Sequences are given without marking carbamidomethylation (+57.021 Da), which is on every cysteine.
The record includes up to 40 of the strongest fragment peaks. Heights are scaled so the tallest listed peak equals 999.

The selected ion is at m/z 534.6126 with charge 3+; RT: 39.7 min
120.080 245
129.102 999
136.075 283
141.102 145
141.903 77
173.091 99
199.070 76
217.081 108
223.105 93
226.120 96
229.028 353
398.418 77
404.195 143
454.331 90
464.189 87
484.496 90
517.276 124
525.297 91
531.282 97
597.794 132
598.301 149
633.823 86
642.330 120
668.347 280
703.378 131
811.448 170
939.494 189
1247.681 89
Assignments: 404.195 (y3 +THF), 517.276 (y4 +I), 703.378 (y6 +SV), 642.330 (b6), 226.120 (b2-17), 120.080 (imm(F))
Top hit: KNLDGNKESVITHF
Confidence in the match: 90%
PTMs: none | Chemical formula: C70H112N20O23 | Precursor error: -3.1 ppm | Bond coverage: 4 of 13 | Protein match: Tax1-binding protein 1 (TAX1BP1, Q86VP1) | Precursor neutral mass: 1600.816 Da | Order not fixed by the main ion series: K1-N6, K7-E8, S9-V10, T12-F14

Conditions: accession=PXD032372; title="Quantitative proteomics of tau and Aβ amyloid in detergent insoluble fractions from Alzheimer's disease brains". Source species: Homo sapiens. Conditions of this sample: material: frontal cortex; clinical group: Alzheimer's disease. Digestion was done with Lys-N. Instrument and fragmentation method: Orbitrap Eclipse, HCD.